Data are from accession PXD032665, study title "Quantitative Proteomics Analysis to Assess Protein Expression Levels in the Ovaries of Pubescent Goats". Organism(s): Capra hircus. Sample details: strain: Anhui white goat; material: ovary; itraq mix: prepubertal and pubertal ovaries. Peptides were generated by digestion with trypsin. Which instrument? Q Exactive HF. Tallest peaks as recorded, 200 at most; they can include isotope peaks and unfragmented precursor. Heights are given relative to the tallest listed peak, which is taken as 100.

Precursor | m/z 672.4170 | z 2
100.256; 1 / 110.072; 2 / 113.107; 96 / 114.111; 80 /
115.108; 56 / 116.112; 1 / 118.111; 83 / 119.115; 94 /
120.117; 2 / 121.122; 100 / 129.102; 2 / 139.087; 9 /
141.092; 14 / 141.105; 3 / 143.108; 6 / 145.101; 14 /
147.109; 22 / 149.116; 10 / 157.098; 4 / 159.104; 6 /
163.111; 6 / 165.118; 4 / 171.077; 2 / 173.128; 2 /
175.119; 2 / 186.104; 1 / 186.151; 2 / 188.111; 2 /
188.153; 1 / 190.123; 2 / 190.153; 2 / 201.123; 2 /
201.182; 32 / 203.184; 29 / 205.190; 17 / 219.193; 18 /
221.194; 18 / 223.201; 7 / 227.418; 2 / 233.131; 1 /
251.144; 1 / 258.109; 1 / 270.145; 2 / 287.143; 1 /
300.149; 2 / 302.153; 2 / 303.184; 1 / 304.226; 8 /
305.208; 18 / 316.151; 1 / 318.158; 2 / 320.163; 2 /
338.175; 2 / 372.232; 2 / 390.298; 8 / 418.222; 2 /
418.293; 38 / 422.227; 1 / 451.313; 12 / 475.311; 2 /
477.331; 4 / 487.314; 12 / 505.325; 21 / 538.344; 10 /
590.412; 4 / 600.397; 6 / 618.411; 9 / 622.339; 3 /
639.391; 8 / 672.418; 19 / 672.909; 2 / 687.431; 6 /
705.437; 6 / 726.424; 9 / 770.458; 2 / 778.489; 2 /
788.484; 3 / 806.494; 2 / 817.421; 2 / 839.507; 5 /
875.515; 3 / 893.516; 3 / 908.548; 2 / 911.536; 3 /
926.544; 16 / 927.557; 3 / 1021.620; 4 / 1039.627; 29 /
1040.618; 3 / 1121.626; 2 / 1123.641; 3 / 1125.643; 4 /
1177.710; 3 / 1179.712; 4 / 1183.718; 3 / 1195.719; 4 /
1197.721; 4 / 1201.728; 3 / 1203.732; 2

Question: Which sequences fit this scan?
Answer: {"[iTRAQ8plex]-LSLSTSK[iTRAQ8plex]": "99%"}

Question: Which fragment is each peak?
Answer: 113.107 = reporter ion, 114.111 = reporter ion, 115.108 = reporter ion, 116.112 = reporter ion, 118.111 = reporter ion, 119.115 = reporter ion, 120.117 = reporter ion, 121.122 = reporter ion, 305.208 = whole tag, 390.298 = a1, 418.293 = b1, 451.313 = y1, 477.331 = a2, 487.314 = b2-H2O, 505.325 = b2, 538.344 = y2, 590.412 = a3, 600.397 = b3-H2O, 618.411 = b3, 639.391 = y3, 672.418 = parent(2+), 687.431 = b4-H2O, 705.437 = b4, 726.424 = y4, 778.489 = a5, 806.494 = b5, 839.507 = y5, 875.515 = b6-H2O, 893.516 = b6, 926.544 = y6

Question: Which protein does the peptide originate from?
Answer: Delta-1-pyrroline-5-carboxylate synthase (ALDH18A1, A0A452DZ44), residues 456 to 462; the same sequence is also encoded elsewhere (other genes: 4).

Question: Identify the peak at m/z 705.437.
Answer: mz=705.437; ion=b4; description=the first 4 residues (LSLS), charge 1+